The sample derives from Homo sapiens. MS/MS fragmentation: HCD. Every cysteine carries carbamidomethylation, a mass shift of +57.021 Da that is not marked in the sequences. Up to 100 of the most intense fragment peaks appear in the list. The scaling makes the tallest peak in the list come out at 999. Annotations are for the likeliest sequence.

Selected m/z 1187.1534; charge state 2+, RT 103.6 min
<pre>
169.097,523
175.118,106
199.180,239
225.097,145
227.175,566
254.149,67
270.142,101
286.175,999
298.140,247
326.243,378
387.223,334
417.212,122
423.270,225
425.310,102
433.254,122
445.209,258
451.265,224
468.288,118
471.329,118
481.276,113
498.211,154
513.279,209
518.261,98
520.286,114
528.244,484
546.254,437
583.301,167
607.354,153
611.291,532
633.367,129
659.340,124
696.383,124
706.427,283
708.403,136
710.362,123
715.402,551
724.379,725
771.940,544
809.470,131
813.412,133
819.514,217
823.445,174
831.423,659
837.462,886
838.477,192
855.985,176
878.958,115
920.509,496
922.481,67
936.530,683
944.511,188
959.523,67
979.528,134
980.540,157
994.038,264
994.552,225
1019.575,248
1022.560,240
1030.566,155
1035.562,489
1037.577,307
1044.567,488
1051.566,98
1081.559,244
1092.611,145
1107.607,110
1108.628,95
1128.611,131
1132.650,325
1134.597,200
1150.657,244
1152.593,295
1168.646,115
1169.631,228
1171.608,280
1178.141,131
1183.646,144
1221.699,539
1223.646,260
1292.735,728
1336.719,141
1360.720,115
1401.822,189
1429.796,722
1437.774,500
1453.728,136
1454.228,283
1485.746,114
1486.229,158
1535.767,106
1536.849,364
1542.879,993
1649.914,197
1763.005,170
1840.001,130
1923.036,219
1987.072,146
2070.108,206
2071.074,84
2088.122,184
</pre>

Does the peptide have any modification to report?
No modification to report.

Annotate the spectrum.
286.18 = y3 +PAV, 387.22 = y4 +T, 831.42 = y8, 944.51 = y9 +L, 1081.56 = y10 +H, 1152.59 = y11 +A, 1223.65 = y12 +A, 1336.72 = y13 +L, 1437.77 = y14 +T, 1536.85 = y15 +V, 1649.91 = y16 +L, 1763.01 = y17 +L, 1923.04 = y18 +C, 227.18 = b2 +LL, 451.27 = b4 +SH, 611.29 = b5 +C, 724.38 = b6 +L, 837.46 = b7 +L, 936.53 = b8 +V, 1037.58 = b9 +T, 1150.66 = b10 +L, 1221.70 = b11 +A, 1292.74 = b12 +A, 1429.80 = b13 +H, 715.40 = b13^2+, 1542.88 = b14 +L, 771.94 = b14^2+, 855.99 = b16^2+ +PA, 1840.00 = b17 +E, 920.51 = b17^2+, 1987.07 = b18 +F, 994.04 = b18^2+, 2088.12 = b19 +T, 1044.57 = b19^2+, 1128.61 = b21^2+ +PA, 813.41 = y8-H2O, 1134.60 = y11-H2O, 433.25 = b4-H2O, 1019.58 = b9-H2O, 1132.65 = b10-H2O, 2070.11 = b19-H2O, 1035.56 = b19-H2O^2+, 199.18 = a2, 423.27 = a4, 583.30 = a5, 696.38 = a6, 809.47 = a7, 1178.14 = precursor-H2O^2+, 169.10 = internal PA, 225.10 = internal SH, 270.14 = internal TPA, 298.14 = internal PAE, 326.24 = internal LLV, 417.21 = internal FTPA, 445.21 = internal PAEF, 498.21 = internal LSHC, 546.25 = internal PAEFT

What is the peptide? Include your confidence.
LLSHCLLVTLAAHLPAEFTPAV
Reliability: 0.99

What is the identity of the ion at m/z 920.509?
m/z 920.509 is due to b17^2+, that is, the first 17 residues (LLSHCLLVTLAAHLPAE), charge 2+.

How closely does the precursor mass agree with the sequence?
The error is -0.2 ppm relative to the theoretical m/z of 1187.1536.